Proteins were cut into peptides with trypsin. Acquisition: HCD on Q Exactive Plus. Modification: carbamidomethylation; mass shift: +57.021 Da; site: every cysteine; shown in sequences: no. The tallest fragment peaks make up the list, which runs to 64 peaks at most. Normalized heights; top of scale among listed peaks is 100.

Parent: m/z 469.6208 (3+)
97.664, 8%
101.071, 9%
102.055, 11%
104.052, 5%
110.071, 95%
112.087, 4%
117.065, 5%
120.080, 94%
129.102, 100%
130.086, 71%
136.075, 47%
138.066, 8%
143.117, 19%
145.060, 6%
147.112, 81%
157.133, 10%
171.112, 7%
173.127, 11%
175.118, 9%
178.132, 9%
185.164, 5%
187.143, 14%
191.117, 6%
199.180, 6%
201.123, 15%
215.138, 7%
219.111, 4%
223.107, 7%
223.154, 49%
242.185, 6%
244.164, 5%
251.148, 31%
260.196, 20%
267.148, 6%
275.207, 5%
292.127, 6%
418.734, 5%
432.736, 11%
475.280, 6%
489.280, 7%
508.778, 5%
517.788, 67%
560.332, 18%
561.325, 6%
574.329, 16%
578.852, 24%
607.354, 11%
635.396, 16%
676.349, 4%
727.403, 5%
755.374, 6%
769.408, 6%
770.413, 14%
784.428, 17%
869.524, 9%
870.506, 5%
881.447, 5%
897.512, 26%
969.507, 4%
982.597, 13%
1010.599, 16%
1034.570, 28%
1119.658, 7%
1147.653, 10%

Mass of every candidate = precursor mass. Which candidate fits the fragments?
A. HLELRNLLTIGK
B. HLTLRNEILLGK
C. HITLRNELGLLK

It's C: HITLRNELGLLK.

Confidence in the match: 0.99
Annotation: immonium E at 102.055, immonium H at 110.071, immonium R-NH3 at 112.087, y1-H2O at 129.102, y1-NH3 at 130.086, LG-CO internal at 143.117, y1 at 147.112, LG internal at 171.112, y3++ at 187.143, IT internal at 215.138, a2 at 223.154, y2-H2O at 242.185, b2 at 251.148, y2 at 260.196, b7++ at 432.736, b8++ at 489.280, b9-H2O++ at 508.778, b9++ at 517.788, b10++ at 574.329, y10++ at 578.852, y11++ at 635.396, b9 at 1034.570, a10 at 1119.658, b10 at 1147.653